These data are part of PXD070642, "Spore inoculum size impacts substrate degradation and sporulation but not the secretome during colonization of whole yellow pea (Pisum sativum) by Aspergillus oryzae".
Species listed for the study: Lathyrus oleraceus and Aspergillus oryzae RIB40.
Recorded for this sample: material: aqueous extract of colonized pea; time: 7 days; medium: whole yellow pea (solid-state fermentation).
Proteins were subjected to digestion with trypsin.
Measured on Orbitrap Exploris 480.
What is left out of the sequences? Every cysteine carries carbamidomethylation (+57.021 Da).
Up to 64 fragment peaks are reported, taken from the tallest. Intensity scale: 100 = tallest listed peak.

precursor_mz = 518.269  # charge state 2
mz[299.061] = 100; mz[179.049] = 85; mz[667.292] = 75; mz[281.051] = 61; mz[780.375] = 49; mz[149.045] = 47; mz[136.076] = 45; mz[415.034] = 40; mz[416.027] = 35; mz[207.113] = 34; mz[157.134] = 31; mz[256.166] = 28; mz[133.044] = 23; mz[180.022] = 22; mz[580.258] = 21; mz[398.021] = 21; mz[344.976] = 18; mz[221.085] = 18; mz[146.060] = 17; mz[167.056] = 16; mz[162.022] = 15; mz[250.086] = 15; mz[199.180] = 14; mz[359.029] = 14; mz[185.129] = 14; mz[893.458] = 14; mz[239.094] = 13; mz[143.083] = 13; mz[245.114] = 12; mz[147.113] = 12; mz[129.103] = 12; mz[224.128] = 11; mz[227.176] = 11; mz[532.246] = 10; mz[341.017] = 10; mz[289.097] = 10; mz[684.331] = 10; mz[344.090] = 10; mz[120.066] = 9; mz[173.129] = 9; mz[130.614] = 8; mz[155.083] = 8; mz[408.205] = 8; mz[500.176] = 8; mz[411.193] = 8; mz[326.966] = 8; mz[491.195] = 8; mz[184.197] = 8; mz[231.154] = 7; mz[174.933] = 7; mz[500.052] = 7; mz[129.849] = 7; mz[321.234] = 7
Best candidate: AAILSGDSSSK [high, 99%]
Mods: none
Bond coverage: 6 of 10
Specificity: one end was not made by the enzyme
Fragment assignments: 147.113: y1; 408.205: y4; 580.258: y6; 667.292: y7; 780.375: y8; 893.458: y9; 143.083: b2; 256.166: b3; 129.103: y1-H2O